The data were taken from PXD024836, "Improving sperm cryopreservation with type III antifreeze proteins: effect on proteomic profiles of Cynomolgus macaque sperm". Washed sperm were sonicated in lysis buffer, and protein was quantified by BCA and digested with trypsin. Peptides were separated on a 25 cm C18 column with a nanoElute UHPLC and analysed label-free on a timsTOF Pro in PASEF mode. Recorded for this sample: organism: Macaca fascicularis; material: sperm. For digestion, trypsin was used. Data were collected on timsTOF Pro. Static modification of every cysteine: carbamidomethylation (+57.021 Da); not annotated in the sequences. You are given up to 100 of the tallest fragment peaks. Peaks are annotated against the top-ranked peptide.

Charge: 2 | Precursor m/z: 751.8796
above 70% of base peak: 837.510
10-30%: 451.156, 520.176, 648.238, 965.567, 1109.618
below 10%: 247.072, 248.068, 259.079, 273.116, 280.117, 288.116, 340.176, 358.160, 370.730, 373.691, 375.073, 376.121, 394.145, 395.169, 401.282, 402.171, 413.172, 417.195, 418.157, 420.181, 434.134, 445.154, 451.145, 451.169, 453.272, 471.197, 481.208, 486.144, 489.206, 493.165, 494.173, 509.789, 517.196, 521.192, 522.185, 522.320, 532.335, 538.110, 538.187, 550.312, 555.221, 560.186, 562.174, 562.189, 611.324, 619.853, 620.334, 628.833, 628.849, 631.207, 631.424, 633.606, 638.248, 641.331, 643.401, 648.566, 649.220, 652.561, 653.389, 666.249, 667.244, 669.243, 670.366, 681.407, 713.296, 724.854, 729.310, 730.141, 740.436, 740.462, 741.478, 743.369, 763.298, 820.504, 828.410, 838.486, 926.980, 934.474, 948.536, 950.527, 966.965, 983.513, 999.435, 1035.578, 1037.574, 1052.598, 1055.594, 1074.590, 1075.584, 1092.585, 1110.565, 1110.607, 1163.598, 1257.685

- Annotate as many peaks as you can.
  y7	837.510
b6-H2O	648.238
y8	965.567
y10	1109.618
b4	451.156
b5-H2O	520.176
b6	666.249
int(FGSQ)	420.181
y6	740.462
b5	538.187
y11++	628.849
y6++	370.730
y9	1052.598
y3	401.282
p-NH3++	743.369
b2	247.072
int(GSQ)	273.116
y5	643.401
b7	763.298
y11-NH3++	620.334
y8-NH3	948.536
y10-NH3	1092.585
y9-NH3	1035.578
b6-NH3	649.220

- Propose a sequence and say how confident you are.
  DMFGSQPPLELIR (99%)

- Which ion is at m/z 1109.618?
  At m/z 1109.618 the ion is y10, which denotes the last 10 residues (GSQPPLELIR), charge 1+.

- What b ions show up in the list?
  b2, b4, b5, b6 and b7.

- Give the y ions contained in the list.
  y3, y5, y6, y7, y8, y9, y10 and y11.